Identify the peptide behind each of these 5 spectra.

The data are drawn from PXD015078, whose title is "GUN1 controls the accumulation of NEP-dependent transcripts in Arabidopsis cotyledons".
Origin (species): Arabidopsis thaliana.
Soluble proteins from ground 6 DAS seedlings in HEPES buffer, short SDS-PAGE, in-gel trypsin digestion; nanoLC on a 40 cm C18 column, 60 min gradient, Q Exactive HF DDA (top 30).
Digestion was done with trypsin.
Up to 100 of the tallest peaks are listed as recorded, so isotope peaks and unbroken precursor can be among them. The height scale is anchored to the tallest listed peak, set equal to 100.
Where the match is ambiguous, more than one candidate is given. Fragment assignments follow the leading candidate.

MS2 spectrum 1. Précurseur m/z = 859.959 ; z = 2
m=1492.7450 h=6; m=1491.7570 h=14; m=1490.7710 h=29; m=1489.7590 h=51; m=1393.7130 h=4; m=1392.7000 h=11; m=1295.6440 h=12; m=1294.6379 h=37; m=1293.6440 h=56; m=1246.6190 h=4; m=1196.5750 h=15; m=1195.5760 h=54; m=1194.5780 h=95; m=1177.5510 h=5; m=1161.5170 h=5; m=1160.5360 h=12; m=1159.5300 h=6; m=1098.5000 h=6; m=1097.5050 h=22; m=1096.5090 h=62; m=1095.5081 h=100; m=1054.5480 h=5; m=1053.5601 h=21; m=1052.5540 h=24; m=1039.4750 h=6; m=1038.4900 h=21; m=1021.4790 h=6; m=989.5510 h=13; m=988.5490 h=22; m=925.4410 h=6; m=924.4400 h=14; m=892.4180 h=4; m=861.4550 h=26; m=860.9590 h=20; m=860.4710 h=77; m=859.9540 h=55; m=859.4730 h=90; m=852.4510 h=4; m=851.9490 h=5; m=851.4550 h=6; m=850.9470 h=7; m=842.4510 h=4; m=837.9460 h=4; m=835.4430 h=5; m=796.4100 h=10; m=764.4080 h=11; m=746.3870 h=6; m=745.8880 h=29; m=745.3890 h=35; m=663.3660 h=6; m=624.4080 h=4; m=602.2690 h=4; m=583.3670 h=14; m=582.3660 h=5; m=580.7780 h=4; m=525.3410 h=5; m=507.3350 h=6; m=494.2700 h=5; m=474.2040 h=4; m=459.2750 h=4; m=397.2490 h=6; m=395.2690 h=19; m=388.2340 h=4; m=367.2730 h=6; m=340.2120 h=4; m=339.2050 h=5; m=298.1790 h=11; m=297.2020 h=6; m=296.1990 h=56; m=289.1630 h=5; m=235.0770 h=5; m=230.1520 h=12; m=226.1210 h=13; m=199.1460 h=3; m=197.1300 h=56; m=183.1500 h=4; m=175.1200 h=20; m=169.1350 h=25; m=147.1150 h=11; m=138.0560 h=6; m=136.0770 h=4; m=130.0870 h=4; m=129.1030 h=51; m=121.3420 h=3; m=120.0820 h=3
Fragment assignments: 175.1200 y1 +R | 289.1630 y2 +N | 388.2340 y3 +V | 459.2750 y4 +A | 663.3660 y6 +GF | 764.4080 y7 +T | 924.4400 y8 +C[+57.0215] | 1038.4900 y9 +N | 1095.5081 y10 +G | 1194.5780 y11 +V | 1293.6440 y12 +V | 1392.7000 y13 +V | 1489.7590 y14 +P | 745.3890 y14++ | 230.1520 b2 +KT | 525.3410 b5 +PVV | 624.4080 b6 +V | 1177.5510 y11-NH3 | 507.3350 b5-H2O | 850.9470 p-H2O++ | 859.9540 p++ | 169.1350 int. PV-CO | 197.1300 int. PV | 199.1460 int. VV | 296.1990 int. PVV | 298.1790 int. TPV | 395.2690 int. PVVV | 397.2490 int. TPVV | 120.0820 imm F | 297.2020 int. PVV 13C | 745.8880 y14++ 13C | 746.3870 y14++ 13C2 | 851.4550 p-H2O++ 13C | 851.9490 p-H2O++ 13C2 | 852.4510 p-H2O++ 13C3 | 925.4410 y8 13C | 1096.5090 y10 13C | 1097.5050 y10 13C2 | 1098.5000 y10 13C3 | 1195.5760 y11 13C | 1196.5750 y11 13C2 | 1294.6379 y12 13C | 1295.6440 y12 13C2 | 1393.7130 y13 13C | 1490.7710 y14 13C
Interpretation: KTPVVVGNC[+57.0215]TGFAVNR
Posterior probability: 99%
Molecular formula: C74H123N23O22S; Calculated monoisotopic mass: 1717.8934 Da

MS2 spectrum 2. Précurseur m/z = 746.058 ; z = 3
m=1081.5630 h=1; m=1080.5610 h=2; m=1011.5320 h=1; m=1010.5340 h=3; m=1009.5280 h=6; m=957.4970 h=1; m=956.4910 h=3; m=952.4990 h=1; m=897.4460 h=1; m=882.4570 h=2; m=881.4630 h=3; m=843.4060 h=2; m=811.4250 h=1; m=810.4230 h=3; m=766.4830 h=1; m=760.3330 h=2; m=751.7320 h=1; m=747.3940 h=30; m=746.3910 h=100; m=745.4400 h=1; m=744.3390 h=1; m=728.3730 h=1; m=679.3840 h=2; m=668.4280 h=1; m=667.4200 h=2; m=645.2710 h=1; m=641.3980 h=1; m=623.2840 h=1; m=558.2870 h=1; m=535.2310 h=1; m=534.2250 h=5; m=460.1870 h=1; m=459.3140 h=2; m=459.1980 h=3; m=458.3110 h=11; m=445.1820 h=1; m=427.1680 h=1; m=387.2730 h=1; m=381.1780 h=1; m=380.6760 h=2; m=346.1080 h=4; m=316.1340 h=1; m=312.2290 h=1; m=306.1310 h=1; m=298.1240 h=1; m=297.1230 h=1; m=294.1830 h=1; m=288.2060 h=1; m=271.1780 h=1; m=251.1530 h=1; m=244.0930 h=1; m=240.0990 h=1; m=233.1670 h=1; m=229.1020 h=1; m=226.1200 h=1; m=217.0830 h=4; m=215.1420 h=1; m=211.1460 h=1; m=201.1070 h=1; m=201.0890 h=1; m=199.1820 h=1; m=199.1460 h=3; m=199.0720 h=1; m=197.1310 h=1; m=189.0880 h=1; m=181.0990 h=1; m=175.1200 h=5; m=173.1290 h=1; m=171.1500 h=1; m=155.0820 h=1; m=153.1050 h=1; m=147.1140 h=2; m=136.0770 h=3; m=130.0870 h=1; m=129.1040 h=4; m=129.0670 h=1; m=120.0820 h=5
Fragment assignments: 175.1200 y1 +R | 387.2730 y3 +LV | 679.3840 y5 +YE | 810.4230 y6 +M | 881.4630 y7 +A | 952.4990 y8 +A | 1009.5280 y9 +G | 1080.5610 y10 +A | 667.4200 b7 | 766.4830 b8 +V | 211.1460 b2-NH3 | 244.0930 int. ADG | 136.0770 imm Y | 668.4280 b7 13C | 811.4250 y6 13C | 1010.5340 y9 13C | 1011.5320 y9 13C2 | 1081.5630 y10 13C
Interpretation: KVSGPVVVADGM[+15.9949]AGAAMYELVR
Posterior probability: 90%
Molecular formula: C97H162N26O30S2; Calculated monoisotopic mass: 2235.1392 Da; Protein match: V-type proton ATPase catalytic subunit A (VHA-A, O23654); Species: Arabidopsis thaliana

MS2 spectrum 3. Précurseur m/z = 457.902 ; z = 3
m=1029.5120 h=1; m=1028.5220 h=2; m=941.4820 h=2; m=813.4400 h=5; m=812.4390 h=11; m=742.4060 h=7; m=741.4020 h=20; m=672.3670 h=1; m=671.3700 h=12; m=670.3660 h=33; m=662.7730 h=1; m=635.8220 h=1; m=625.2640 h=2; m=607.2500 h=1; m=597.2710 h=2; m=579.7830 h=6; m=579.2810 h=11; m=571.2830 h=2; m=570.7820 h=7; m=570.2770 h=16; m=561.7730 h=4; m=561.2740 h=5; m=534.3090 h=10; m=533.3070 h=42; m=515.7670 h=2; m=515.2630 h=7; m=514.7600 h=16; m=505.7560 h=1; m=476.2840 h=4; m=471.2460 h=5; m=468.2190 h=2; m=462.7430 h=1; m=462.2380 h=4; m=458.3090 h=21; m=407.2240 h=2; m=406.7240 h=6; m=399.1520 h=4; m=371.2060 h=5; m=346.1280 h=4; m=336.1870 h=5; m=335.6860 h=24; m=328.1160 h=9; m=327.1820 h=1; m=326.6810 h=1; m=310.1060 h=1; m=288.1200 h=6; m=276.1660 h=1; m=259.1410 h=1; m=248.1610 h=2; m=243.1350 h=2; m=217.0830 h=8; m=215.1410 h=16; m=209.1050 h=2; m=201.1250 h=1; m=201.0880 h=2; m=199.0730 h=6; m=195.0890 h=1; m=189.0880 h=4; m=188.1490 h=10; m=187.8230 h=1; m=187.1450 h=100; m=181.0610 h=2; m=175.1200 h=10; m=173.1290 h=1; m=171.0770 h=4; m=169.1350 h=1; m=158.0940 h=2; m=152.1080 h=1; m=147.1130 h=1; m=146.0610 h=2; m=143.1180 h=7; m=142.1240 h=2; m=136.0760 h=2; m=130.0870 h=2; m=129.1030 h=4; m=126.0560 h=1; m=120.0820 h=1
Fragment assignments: 175.1200 y1 +R | 276.1660 y2 +T | 476.2840 y4 +TV | 533.3070 y5 +G | 670.3660 y6 +H | 335.6860 y6++ | 741.4020 y7 +A | 371.2060 y7++ | 812.4390 y8 +A | 406.7240 y8++ | 941.4820 y9 +E | 471.2460 y9++ | 1028.5220 y10 +S | 514.7600 y10++ | 579.2810 y11++ +E | 635.8220 y12++ +L | 215.1410 b2 +TL | 158.0940 y1-NH3 | 259.1410 y2-NH3 | 326.6810 y6-H2O++ | 462.2380 y9-H2O++ | 505.7560 y10-H2O++ | 570.2770 y11-H2O++ | 187.1450 a2 | 173.1290 int. TV-CO | 189.0880 int. ES-CO | 195.0890 int. HG | 199.0730 int. ES-H2O | 201.0880 int. EA | 201.1250 int. TV | 209.1050 int. AH | 217.0830 int. ES | 243.1350 int. LE | 288.1200 int. SEA | 328.1160 int. ESE-H2O | 346.1280 int. ESE | 188.1490 a2 13C | 336.1870 y6++ 13C | 407.2240 y8++ 13C | 462.7430 y9-H2O++ 13C | 515.2630 y10++ 13C | 515.7670 y10++ 13C2 | 534.3090 y5 13C | 570.7820 y11-H2O++ 13C | 571.2830 y11-H2O++ 13C2 | 579.7830 y11++ 13C | 671.3700 y6 13C | 672.3670 y6 13C2 | 742.4060 y7 13C | 813.4400 y8 13C
Interpretation: TLESEAAHGTVTR
Posterior probability: 99%
Molecular formula: C56H94N18O22; Calculated monoisotopic mass: 1370.6790 Da

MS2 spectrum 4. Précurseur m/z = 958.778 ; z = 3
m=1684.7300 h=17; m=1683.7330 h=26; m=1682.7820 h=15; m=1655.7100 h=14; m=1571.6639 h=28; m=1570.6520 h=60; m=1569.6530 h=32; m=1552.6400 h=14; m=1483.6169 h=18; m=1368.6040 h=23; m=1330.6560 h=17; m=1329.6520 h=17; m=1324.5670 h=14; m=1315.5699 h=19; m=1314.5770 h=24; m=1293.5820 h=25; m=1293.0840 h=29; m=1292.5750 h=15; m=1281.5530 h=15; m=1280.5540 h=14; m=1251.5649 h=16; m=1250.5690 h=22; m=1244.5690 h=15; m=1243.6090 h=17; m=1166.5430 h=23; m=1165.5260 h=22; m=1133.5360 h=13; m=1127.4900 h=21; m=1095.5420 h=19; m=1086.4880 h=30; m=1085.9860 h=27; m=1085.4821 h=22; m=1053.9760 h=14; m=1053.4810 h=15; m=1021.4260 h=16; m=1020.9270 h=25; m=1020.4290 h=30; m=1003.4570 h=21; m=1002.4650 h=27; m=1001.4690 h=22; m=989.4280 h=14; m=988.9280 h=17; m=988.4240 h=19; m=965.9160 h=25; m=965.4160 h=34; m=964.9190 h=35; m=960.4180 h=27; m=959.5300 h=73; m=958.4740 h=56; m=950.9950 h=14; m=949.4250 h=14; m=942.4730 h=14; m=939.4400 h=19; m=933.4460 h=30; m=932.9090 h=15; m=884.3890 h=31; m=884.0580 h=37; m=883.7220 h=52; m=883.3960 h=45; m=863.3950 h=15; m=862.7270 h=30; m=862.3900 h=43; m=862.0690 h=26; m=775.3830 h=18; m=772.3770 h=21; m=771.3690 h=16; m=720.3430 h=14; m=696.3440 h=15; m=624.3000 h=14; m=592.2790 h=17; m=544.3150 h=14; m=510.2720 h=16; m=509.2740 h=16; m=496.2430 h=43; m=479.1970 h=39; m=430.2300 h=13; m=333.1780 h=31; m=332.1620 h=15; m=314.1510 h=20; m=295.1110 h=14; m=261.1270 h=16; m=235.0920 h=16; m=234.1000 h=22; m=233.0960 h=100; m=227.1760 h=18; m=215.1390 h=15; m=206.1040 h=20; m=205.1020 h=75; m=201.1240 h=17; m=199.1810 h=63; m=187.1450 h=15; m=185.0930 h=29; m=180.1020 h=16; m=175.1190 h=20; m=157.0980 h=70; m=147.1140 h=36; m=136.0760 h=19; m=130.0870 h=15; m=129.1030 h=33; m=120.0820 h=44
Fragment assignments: 147.1140 y1 +K | 333.1780 y3 +GE | 496.2430 y4 +Y | 696.3440 y6 +SI | 939.4400 y9 +GGE | 1314.5770 y13 | 1552.6400 y15 +TH | 964.9190 y19++ | 1085.4821 y21++ +LQ | 1324.5670 y25++ | 227.1760 b2 +II | 129.1030 y1-H2O | 130.0870 y1-NH3 | 1250.5690 y13-CH4SO | 932.9090 y19-CH4SO++ | 1020.4290 y20-NH3++ | 1053.4810 y21-CH4SO++ | 1292.5750 y25-CH4SO++ | 772.3770 b14-NH3++ | 988.4240 b19-NH3++ | 199.1810 a2 | 314.1510 int. PSF-H2O | 332.1620 int. PSF | 479.1970 int. PSFM[+15.9949] | 592.2790 int. PSFM[+15.9949]L | 720.3430 int. PSFM[+15.9949]LQ | 120.0820 imm F | 136.0760 imm Y | 965.4160 y19++ 13C | 965.9160 y19++ 13C2 | 988.9280 b19-NH3++ 13C | 989.4280 b19-NH3++ 13C2 | 1020.9270 y20-NH3++ 13C | 1021.4260 y20-NH3++ 13C2 | 1053.9760 y21-CH4SO++ 13C | 1085.9860 y21++ 13C | 1086.4880 y21++ 13C2 | 1251.5649 y13-CH4SO 13C | 1293.0840 y25-CH4SO++ 13C | 1293.5820 y25-CH4SO++ 13C2 | 1315.5699 y13 13C
Interpretation: IIPSFM[+15.9949]LQGGDFTHGNGM[+15.9949]GGESIYGEK
Posterior probability: 90%
Molecular formula: C125H188N32O42S2; Calculated monoisotopic mass: 2873.3000 Da; Protein match: Peptidyl-prolyl cis-trans isomerase CYP20-1 (CYP20-1, Q9SP02); Species: Arabidopsis thaliana

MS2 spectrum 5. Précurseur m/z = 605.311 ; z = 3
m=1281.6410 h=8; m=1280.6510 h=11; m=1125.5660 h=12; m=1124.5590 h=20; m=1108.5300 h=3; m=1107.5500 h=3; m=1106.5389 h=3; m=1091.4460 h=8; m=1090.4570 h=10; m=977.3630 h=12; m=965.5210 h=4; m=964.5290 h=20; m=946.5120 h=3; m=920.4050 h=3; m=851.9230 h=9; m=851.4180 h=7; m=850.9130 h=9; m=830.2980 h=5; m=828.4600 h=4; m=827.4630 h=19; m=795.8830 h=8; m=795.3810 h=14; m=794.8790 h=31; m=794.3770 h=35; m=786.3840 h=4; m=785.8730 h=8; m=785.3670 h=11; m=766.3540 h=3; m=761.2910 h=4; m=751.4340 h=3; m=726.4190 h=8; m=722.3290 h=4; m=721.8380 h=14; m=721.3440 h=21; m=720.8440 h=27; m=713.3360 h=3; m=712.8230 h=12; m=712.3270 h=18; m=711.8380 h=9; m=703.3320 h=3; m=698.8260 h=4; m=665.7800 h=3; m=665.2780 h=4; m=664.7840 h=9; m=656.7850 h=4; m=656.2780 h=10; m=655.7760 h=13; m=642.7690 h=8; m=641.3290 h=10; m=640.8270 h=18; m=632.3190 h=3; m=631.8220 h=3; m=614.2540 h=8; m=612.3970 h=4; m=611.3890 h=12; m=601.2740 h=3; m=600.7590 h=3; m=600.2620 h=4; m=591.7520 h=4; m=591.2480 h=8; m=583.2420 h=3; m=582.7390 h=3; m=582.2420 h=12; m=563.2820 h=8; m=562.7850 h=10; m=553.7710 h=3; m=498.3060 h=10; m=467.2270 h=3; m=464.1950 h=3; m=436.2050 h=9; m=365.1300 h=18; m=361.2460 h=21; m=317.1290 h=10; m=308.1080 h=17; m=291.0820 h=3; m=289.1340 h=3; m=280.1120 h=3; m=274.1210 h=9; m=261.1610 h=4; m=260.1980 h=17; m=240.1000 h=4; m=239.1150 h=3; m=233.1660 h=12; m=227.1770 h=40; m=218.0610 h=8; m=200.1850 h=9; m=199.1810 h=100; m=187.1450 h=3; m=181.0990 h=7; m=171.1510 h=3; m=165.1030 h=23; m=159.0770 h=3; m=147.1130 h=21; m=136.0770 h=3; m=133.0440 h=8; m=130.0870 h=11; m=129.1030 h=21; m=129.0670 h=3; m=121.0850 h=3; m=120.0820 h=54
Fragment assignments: 147.1130 y1 +K | 260.1980 y2 +I | 361.2460 y3 +T | 498.3060 y4 +H | 611.3890 y5 +L | 726.4190 y6 +D | 827.4630 y7 +T | 964.5290 y8 +H | 1124.5590 y9 +C[+57.0215] | 562.7850 y9++ | 1280.6510 y11 +GV | 640.8270 y11++ | 720.8440 y12++ +C[+57.0215] | 794.3770 y13++ +F | 850.9130 y14++ +L | 227.1770 b2 +IL | 129.1030 y1-H2O | 130.0870 y1-NH3 | 946.5120 y8-H2O | 1106.5389 y9-H2O | 553.7710 y9-H2O++ | 631.8220 y11-H2O++ | 711.8380 y12-H2O++ | 712.3270 y12-NH3++ | 785.3670 y13-H2O++ | 199.1810 a2 | 218.0610 int. C[+57.0215]G | 233.1660 int. LF-CO | 239.1150 int. HT | 261.1610 int. LF | 280.1120 int. FC[+57.0215]-CO | 308.1080 int. FC[+57.0215] | 317.1290 int. C[+57.0215]GV | 365.1300 int. FC[+57.0215]G | 464.1950 int. FC[+57.0215]GV | 467.2270 int. HTDL | 120.0820 imm F | 133.0440 imm C(cam) | 121.0850 imm F 13C | 200.1850 a2 13C | 563.2820 y9++ 13C | 612.3970 y5 13C | 632.3190 y11-H2O++ 13C | 641.3290 y11++ 13C | 712.8230 y12-NH3++ 13C | 721.3440 y12++ 13C | 785.8730 y13-H2O++ 13C | 794.8790 y13++ 13C | 795.3810 y13++ 13C2 | 795.8830 y13++ 13C3 | 828.4600 y7 13C | 851.4180 y14++ 13C | 851.9230 y14++ 13C2 | 1107.5500 y9-H2O 13C | 1125.5660 y9 13C
Interpretation: ILFC[+57.0215]GVC[+57.0215]HTDLHTIK
Posterior probability: 99%
Molecular formula: C80H128N22O22S2; Calculated monoisotopic mass: 1812.9015 Da; Protein match: Probable cinnamyl alcohol dehydrogenase 9 (CAD9, P42734); Species: Arabidopsis thaliana